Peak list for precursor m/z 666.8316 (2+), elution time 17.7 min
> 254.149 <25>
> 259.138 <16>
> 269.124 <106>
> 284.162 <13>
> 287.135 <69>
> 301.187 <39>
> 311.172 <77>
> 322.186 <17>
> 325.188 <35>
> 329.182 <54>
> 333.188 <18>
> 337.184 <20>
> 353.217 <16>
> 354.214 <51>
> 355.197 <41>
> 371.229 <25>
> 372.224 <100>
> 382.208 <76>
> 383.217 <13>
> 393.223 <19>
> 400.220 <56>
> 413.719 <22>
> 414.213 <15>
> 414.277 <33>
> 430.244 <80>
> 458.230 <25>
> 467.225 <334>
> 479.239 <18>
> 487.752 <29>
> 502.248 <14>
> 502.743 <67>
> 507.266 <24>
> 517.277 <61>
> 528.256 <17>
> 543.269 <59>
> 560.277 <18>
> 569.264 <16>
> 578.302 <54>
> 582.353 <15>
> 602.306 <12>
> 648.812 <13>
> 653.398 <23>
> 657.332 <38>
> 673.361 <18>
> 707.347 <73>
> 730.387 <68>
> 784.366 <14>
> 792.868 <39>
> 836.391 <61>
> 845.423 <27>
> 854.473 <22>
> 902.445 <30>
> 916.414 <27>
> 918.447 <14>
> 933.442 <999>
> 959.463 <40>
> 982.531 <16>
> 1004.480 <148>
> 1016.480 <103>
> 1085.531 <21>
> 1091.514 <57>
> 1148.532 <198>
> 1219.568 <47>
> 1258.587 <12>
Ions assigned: 322.186 = y2 +FR, 393.223 = y3 +A, 507.266 = y4 +N, 578.302 = y5 +A, 707.347 = y6 +E, 836.391 = y7 +E, 933.442 = y8 +P, 467.225 = y8(2+), 1004.480 = y9 +A, 502.743 = y9(2+), 1091.514 = y10 +S, 1148.532 = y11 +G, 1219.568 = y12 +A, 329.182 = b4, 400.220 = b5 +A, 916.414 = y8-NH3, 311.172 = b4-H2O, 382.208 = b5-H2O, 372.224 = a5, 287.135 = int AGSA
Candidates:
#1 LAGSAPEEANAFR (99%)
Molecular formula: C57H89N17O20
Theoretical neutral mass: 1331.6470 Da
Matched intensity: 65%
Cleavages seen: 11 of 12
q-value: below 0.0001
Source protein: Uncharacterized protein (MXAN_3513, Q1D6L6)
Precursor neutral mass: 1331.649 Da
Order not shown by the fragments: F12-R13
Probable co-eluting peptide: AKTLPAASGGQGGGNGGVSPWK (3+, m/z 666.34): 301.187 = b3, 430.244 = y3, 517.277 = y4, 653.398 = b7, 730.387 = y7, 854.473 = b10, 982.531 = b11

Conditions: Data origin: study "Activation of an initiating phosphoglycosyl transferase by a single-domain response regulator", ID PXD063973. This sample is of Myxococcus xanthus DK 1622 origin. The sample: strain: DK1622 background; material: cells. Digestion of the proteins employed trypsin. MS2 spectra: HCD, acquired on Orbitrap Exploris 480.